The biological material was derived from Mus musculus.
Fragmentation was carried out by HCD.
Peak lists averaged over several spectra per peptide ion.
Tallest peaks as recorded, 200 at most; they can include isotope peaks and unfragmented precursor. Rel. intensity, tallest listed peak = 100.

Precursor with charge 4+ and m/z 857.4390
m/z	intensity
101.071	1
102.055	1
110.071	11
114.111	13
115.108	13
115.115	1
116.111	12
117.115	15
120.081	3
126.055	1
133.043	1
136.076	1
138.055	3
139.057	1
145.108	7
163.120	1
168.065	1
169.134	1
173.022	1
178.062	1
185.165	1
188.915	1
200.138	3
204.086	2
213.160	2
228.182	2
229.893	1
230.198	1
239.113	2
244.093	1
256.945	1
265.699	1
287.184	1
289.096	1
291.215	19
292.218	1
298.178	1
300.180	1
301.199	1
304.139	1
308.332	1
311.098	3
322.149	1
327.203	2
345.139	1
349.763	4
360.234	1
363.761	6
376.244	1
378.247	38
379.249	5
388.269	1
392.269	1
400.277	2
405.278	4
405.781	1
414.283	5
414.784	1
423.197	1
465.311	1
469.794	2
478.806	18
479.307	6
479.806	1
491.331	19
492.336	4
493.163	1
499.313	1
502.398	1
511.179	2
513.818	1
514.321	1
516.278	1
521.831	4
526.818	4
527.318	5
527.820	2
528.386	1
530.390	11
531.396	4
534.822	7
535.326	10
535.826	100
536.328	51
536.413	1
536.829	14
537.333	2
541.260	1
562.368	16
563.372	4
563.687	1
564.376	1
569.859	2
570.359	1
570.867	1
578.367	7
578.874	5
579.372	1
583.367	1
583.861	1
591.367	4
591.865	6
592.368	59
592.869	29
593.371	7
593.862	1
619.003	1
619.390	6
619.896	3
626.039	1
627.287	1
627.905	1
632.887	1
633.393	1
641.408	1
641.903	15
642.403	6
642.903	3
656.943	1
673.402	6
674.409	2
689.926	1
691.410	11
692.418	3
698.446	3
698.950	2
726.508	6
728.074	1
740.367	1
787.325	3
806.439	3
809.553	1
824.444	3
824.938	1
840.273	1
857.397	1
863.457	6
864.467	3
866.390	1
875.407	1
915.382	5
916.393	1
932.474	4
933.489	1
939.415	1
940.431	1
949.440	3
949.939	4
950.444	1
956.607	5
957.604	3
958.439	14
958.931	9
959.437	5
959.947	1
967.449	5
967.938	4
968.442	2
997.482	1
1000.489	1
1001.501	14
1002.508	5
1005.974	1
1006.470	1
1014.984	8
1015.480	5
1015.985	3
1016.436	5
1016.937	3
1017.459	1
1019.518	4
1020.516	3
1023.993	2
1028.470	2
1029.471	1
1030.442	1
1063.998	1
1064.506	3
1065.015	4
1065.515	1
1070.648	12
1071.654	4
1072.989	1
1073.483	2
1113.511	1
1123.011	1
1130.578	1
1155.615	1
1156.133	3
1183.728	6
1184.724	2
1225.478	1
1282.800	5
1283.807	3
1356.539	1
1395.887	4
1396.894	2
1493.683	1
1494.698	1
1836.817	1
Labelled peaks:
m/z 101.07: immonium Q
m/z 102.06: immonium E
m/z 110.07: immonium H
m/z 114.11: reporter
m/z 115.11: reporter
m/z 115.12: reporter
m/z 116.11: reporter
m/z 117.12: reporter
m/z 120.08: immonium F
m/z 133.04: immonium C(cam)
m/z 145.11: intact tag
m/z 185.17: internal-LV-CO
m/z 213.16: internal-LV
m/z 230.20: a1
m/z 239.11: internal-HT
m/z 244.09: internal-EN
m/z 265.70: b2^2
m/z 289.10: internal-C[Carbamidomethyl]Q
m/z 291.22: y1
m/z 292.22: y1 isotope
m/z 298.18: internal-PVT
m/z 304.14: internal-PSH-H2O
m/z 322.15: internal-PSH
m/z 327.20: internal-NLV
m/z 345.14: internal-TEN
m/z 360.23: y2-H2O
m/z 363.76: b4^2
m/z 378.25: y2
m/z 379.25: y2 isotope
m/z 405.28: b5-H2O^2
m/z 405.78: b5-H2O^2 isotope
m/z 414.28: b5^2
m/z 414.78: b5^2 isotope
m/z 423.20: internal-PSHT
m/z 469.79: b6-H2O^2
m/z 478.81: b6^2
m/z 479.31: b6^2 isotope
m/z 479.81: b6^2 2nd isotope
m/z 491.33: y3
m/z 492.34: y3 isotope
m/z 502.40: a2
m/z 526.82: b7-H2O^2
m/z 527.32: b7-NH3^2
m/z 527.82: b7-NH3^2 isotope
m/z 530.39: b2
m/z 531.40: b2 isotope
m/z 535.83: b7^2
m/z 536.33: b7^2 isotope
m/z 536.83: b7^2 2nd isotope
m/z 537.33: b7^2 3rd isotope
m/z 541.26: internal-PVTEN
m/z 562.37: y4
m/z 563.37: y4 isotope
m/z 564.38: y4 2nd isotope
m/z 583.37: b8-H2O^2
m/z 583.86: b8-NH3^2
m/z 592.37: b8^2
m/z 592.87: b8^2 isotope
m/z 593.37: b8^2 2nd isotope
m/z 593.86: b8^2 3rd isotope
m/z 627.29: internal-PSHTGF
m/z 633.39: b9-NH3^2
m/z 641.90: b9^2
m/z 642.40: b9^2 isotope
m/z 642.90: b9^2 2nd isotope
m/z 673.40: y5-H2O
m/z 674.41: y5-H2O isotope
m/z 689.93: b10-NH3^2
m/z 691.41: y5
m/z 692.42: y5 isotope
m/z 698.45: b10^2
m/z 698.95: b10^2 isotope
m/z 726.51: b4
m/z 728.07: b17^3
m/z 806.44: y6
m/z 809.55: b5-H2O
m/z 863.46: y7
m/z 864.47: y7 isotope
m/z 875.41: y15-H3PO4^2
m/z 915.38: y15-H2O^2
m/z 932.47: y8-H3PO4
m/z 933.49: y8-H3PO4 isotope
m/z 956.61: b6
m/z 957.60: b6 isotope
m/z 967.45: y17-H3PO4^2
m/z 967.94: y17-H3PO4^2 isotope
m/z 968.44: y17-H3PO4^2 2nd isotope
m/z 1016.44: y17^2
m/z 1016.94: y17^2 isotope
m/z 1019.52: y9-H3PO4
m/z 1020.52: y9-H3PO4 isotope
m/z 1023.99: y18-H3PO4^2
m/z 1070.65: b7
m/z 1071.65: b7 isotope
m/z 1113.51: y19-H2O^2
m/z 1183.73: b8
m/z 1184.72: b8 isotope
m/z 1282.80: b9
m/z 1283.81: b9 isotope
m/z 1395.89: b10
m/z 1396.89: b10 isotope
m/z 1836.82: y16-H3PO4
Call: [iTRAQ4plex]-IK[iTRAQ4plex]PVTENLVLPSHTGFC[Carbamidomethyl]QSS[Phospho]GDEALSK[iTRAQ4plex] [leaning]; [iTRAQ4plex]-IK[iTRAQ4plex]PVTENLVLPSHTGFC[Carbamidomethyl]QS[Phospho]SGDEALSK[iTRAQ4plex] [doubtful]
Source protein: Transcriptional regulator ATRX (Atrx, Q61687) | Residues: 1205-1231